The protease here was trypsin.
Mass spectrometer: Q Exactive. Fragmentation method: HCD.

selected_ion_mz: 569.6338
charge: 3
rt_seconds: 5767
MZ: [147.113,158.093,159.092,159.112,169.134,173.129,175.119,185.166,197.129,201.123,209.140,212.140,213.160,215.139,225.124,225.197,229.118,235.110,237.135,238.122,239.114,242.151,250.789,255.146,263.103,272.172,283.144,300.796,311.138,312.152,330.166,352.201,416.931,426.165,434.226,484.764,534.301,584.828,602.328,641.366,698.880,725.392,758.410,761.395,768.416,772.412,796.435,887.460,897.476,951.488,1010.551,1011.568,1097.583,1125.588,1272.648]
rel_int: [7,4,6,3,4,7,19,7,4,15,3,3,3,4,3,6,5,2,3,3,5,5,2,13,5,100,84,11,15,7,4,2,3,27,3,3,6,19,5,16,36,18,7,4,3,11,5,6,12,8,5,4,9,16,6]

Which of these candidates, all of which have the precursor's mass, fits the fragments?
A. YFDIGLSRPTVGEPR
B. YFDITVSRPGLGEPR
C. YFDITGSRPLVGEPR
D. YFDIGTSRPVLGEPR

B, sequence YFDITVSRPGLGEPR. Count of matched b and y ions: 8 for A, 11 for B, 9 for C and 8 for D.

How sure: 99%
Labelled peaks: 158.093 (y1-NH3), 173.129 (TV-CO internal), 175.119 (y1), 197.129 (IT-H2O internal), 201.123 (TV internal), 215.139 (IT internal), 229.118 (DI internal), 255.146 (y2-NH3), 263.103 (FD internal), 272.172 (y2), 283.144 (a2), 311.138 (b2), 330.166 (DIT internal), 426.165 (b3), 484.764 (y9^2), 534.301 (y10^2), 584.828 (y11^2), 641.366 (y12^2), 698.880 (y13^2), 725.392 (y7), 772.412 (y14^2)